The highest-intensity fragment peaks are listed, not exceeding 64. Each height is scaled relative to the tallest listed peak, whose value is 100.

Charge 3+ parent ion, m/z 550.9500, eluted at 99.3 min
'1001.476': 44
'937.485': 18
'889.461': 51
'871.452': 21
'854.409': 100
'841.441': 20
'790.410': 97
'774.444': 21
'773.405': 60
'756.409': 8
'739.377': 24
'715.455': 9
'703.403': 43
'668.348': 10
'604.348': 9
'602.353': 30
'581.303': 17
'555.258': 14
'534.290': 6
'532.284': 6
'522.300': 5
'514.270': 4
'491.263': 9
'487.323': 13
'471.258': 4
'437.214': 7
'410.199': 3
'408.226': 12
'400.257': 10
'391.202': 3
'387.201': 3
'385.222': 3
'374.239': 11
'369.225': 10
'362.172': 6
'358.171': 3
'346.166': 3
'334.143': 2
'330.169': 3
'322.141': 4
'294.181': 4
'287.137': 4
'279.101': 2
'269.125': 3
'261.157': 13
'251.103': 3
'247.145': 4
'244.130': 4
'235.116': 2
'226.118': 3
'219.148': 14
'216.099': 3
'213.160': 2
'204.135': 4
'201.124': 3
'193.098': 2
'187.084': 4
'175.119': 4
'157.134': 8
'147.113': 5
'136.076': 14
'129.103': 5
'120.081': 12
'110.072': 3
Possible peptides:
- ALATNAGYDATDILNK (prob. 99%)
Modified residues: none | Matched intensity: 44% | Cleavages seen: 10 of 15 | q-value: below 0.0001 | Precursor neutral mass: 1649.828 Da | Residues whose order the peaks leave open: L2-N5, A6-Y8
Explained peaks:
790.410,y15++
889.461,y8
703.403,y6
602.353,y5
871.452,y8-H2O
774.444,y7
581.303,b7-H2O
136.076,imm. Y
261.157,y2
487.323,y4
374.239,y3
157.134,a2
129.103,y1-H2O
147.113,y1
471.258,b5
287.137,int(ATN)
244.130,y2-NH3
330.169,int(TDI)
251.103,int(YD-CO)
269.125,int(ATN-H2O)
358.171,int(ATNA)
216.099,int(TN)
279.101,int(YD)
Likely interfering peptide: VFDAIM[Oxidation]NFK [z=2] - b2 247.145, y2 294.181, b3 362.172, y3 408.226, y4 555.258, y5 668.348, y7 854.409, y8 1001.476

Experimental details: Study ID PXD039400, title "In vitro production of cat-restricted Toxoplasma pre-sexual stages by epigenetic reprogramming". Species listed for the study: Homo sapiens and Toxoplasma gondii RH. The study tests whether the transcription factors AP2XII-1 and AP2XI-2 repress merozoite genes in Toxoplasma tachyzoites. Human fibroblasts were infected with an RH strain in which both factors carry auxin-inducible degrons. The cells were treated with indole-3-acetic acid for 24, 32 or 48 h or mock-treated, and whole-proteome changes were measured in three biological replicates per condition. Infected human fibroblasts were lysed in cell lysis buffer. Proteins were stacked on a NuPAGE gel and digested in-gel with trypsin. NanoLC-MS/MS used a 200 cm µPAC column, a 360-min gradient and a Q Exactive HF. Experimental condition: strain: RH AP2XII-1 mAID / AP2XI-2 mAID; material: infected human foreskin fibroblast cells; genotype: AP2XII-1 and AP2XI-2 conditional double knockdown (auxin-inducible degron); treatment: indole-3-acetic acid (AP2 depletion); time: 48 h; medium: DMEM with 10% fetal bovine serum. The digesting enzyme was trypsin. Spectrometer: Q Exactive HF.